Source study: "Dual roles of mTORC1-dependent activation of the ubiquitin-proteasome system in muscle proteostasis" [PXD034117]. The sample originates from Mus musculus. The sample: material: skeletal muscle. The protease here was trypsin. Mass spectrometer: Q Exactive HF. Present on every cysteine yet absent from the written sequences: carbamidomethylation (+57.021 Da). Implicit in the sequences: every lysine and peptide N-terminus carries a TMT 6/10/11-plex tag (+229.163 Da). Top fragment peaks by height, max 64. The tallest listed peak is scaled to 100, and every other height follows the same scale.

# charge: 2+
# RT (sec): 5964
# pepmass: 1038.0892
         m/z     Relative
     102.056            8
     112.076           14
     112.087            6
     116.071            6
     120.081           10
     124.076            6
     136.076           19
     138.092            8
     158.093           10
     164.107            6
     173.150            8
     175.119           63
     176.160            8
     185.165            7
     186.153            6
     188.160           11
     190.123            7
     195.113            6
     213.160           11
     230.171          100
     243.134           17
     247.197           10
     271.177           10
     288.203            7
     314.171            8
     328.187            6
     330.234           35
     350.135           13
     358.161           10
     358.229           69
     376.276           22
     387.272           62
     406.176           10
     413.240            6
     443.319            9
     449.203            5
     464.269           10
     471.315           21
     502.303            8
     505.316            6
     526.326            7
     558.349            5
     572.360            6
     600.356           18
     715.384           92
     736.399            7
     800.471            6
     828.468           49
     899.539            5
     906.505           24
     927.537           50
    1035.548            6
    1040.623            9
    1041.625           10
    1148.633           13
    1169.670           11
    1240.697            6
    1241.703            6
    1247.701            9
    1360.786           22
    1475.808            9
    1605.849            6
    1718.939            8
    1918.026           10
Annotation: y1 +R = 175.119 | y2 +L = 288.203 | y3 +V = 387.272 | y4 +D = 502.303 | y6 +YA = 736.399 | y8 +AV = 906.505 | y9 +E = 1035.548 | y10 +I = 1148.633 | y11 +V = 1247.701 | y12 +L = 1360.786 | y13 +D = 1475.808 | b1 +Q = 358.229 | b2 +L = 471.315 | b3 +E = 600.356 | b4 +D = 715.384 | b5 +L = 828.468 | b6 +V = 927.537 | b7 +I = 1040.623 | b8 +E = 1169.670 | b9 +A = 1240.697 | y1-NH3 = 158.093 | y2-NH3 = 271.177 | a1 = 330.234 | a2 = 443.319 | a3 = 572.360 | a5 = 800.471 | a6 = 899.539 | internal-LV-CO = 185.165 | internal-LV = 213.160 | internal-LE = 243.134 | internal-IEA = 314.171 | internal-DLV = 328.187 | internal-YAD = 350.135 | internal-LED = 358.161 | internal-VIEA = 413.240 | internal-VYAD = 449.203 | imm(E) = 102.056 | imm(R-NH3) = 112.087 | imm(Y) = 136.076 | intact tag = 230.171 | b7 M+1 = 1041.625 | b9 M+1 = 1241.703
Putative IDs: {"QLEDLVIEAVYADVLR": 0.99}
Mods: only the fixed ones; Chemical formula: C91[13C]4H156N21[15N]O29; Monoisotopic mass: 2074.1513 Da; Intensity explained: 82%; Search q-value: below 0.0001; Protein match: COP9 signalosome complex subunit 7a (Cops7a, Q9CZ04); Neutral mass: 2074.164 Da